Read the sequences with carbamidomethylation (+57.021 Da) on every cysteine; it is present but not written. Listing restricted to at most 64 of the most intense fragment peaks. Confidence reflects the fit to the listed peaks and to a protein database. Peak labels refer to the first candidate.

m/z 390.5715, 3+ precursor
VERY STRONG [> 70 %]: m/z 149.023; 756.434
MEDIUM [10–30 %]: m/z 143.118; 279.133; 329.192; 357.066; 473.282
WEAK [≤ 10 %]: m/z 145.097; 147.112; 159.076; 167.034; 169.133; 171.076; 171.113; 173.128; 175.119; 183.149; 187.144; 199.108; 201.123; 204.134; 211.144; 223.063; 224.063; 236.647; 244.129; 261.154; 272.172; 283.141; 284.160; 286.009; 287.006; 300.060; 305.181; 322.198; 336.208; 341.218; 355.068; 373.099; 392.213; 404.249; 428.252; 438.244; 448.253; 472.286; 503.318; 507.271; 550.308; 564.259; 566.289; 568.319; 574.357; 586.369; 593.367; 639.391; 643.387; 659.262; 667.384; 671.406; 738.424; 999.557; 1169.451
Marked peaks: y1 (147.112); y2 (204.134); y3 (305.181); y7-H2O^2 (336.208); y4 (404.249); y5 (503.318); b5-H2O (550.308); b5 (568.319); a6 (639.391); b6 (667.384); y7-H2O (671.406)
Assignment: NRPLSVVVTGK
Assignment confidence: 90%
Competing matches: none
Calculated mass: 1168.6928 Da
Intensity explained: 6%
Backbone bonds with an ion: 6 of 10
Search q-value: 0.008

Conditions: The origin of the sample is Homo sapiens. The sample: material: kidney glomeruli (laser-microdissected, FFPE biopsy); clinical group: membranous nephropathy. The peptides come from proteins digested with trypsin. Instrument | Q Exactive.